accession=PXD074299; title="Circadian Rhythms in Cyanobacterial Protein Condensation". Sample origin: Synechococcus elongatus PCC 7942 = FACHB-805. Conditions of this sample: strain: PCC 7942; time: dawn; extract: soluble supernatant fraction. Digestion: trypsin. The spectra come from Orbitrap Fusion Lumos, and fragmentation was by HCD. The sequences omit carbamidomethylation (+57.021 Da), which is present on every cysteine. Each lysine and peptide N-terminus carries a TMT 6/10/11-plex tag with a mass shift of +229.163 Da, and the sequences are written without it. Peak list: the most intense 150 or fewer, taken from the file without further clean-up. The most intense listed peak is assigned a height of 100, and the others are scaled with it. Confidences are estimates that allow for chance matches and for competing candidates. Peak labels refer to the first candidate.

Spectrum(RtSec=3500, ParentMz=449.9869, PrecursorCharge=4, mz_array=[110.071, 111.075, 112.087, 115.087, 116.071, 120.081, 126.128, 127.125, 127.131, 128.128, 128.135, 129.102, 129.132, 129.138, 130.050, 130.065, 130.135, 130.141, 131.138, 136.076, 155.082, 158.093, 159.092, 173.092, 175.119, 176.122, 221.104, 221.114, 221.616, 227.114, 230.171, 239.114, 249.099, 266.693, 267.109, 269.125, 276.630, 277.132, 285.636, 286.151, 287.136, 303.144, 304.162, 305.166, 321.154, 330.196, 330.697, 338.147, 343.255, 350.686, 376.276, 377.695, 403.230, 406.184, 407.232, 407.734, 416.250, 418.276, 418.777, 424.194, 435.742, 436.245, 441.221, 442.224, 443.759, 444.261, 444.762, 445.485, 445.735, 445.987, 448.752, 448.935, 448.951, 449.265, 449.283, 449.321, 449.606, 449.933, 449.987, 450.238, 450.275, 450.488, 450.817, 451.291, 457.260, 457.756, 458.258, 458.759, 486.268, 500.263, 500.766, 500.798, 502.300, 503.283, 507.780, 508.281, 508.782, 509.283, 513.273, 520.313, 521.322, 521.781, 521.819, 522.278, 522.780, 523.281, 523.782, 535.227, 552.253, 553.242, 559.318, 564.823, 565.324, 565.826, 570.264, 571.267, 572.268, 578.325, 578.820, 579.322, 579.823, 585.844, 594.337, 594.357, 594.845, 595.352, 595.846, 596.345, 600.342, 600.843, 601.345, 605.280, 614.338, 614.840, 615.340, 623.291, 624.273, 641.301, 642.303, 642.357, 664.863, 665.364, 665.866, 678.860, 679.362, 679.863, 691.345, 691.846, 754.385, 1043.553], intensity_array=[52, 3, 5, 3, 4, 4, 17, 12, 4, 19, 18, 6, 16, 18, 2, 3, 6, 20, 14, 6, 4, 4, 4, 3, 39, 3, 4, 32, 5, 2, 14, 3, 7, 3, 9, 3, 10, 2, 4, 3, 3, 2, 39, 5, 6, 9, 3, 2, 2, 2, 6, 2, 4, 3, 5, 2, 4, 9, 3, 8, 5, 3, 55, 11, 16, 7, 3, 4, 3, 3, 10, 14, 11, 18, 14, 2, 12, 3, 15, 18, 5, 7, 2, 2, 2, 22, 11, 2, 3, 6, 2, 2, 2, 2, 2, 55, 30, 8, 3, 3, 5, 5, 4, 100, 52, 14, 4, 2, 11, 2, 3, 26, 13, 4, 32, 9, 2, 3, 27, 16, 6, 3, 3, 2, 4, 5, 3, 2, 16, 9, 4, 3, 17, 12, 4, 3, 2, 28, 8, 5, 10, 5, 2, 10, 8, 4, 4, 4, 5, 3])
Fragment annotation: 175.119 [y1 +R]; 304.162 [y2 +E]; 441.221 [y3 +H]; 221.114 [y3^2]; 570.264 [y4 +E]; 285.636 [y4^2]; 641.301 [y5 +A]; 321.154 [y5^2]; 754.385 [y6 +L]; 377.695 [y6^2]; 691.345 [y12^2]; 416.250 [b1 +W]; 503.283 [b2 +S]; 330.196 [b3^2 +R]; 407.232 [b5^2 +PG]; 457.756 [b6^2 +T]; 1043.553 [b7 +E]; 522.278 [b7^2]; 578.820 [b8^2 +L]; 614.338 [b9^2 +A]; 678.860 [b10^2 +E]; 158.093 [y1-17]; 286.151 [y2-18]; 287.136 [y2-17]; 424.194 [y3-17]; 552.253 [y4-18]; 553.242 [y4-17]; 276.630 [y4-18^2]; 623.291 [y5-18]; 624.273 [y5-17]; 642.357 [b3-17]; 513.273 [b7-18^2]; 445.485 [prec-18^4]; 445.735 [prec-17^4]; 449.987 [prec^4]; 155.082 [int PG]; 239.114 [int EH-28]; 249.099 [int EH-18]; 267.109 [int EH]; 338.147 [int AEH]; 110.071 [imm. H]; 112.087 [imm. R-17]; 159.092 [imm. W]; 230.171 [whole tag]; 126.128 [reporter]; 127.125 [reporter]; 127.131 [reporter]; 128.128 [reporter]; 128.135 [reporter]; 129.132 [reporter]; 129.138 [reporter]; 130.135 [reporter]; 130.141 [reporter]; 131.138 [reporter]; 111.075 [imm. H+i]; 176.122 [y1+i]; 221.616 [y3^2+i]; 277.132 [y4-18^2+i]; 305.166 [y2+i]; 330.697 [b3^2+i]; 407.734 [b5^2+i]; 442.224 [y3+i]; 445.987 [prec-17^4+i]; 450.238 [prec^4+i]; 450.488 [prec^4+2i]; 458.258 [b6^2+i]; 458.759 [b6^2+2i]; 522.780 [b7^2+i]; 523.281 [b7^2+2i]; 523.782 [b7^2+3i]; 571.267 [y4+i]; 572.268 [y4+2i]; 579.322 [b8^2+i]; 579.823 [b8^2+2i]; 614.840 [b9^2+i]; 615.340 [b9^2+2i]; 642.303 [y5+i]; 679.362 [b10^2+i]; 679.863 [b10^2+2i]; 691.846 [y12^2+i]
Rank 1: WSRPGTELAEHER
Certainty: almost certain
Modified residues: only the fixed ones
Calculated mass: 1795.9168 Da
Precursor mass error: +0.9 ppm
Matched intensity: 68%
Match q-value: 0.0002
From protein: Pentapeptide repeat (Synpcc7942_0521, Q31QW6)
Position in protein: 168-180
Precursor neutral mass: 1795.918 Da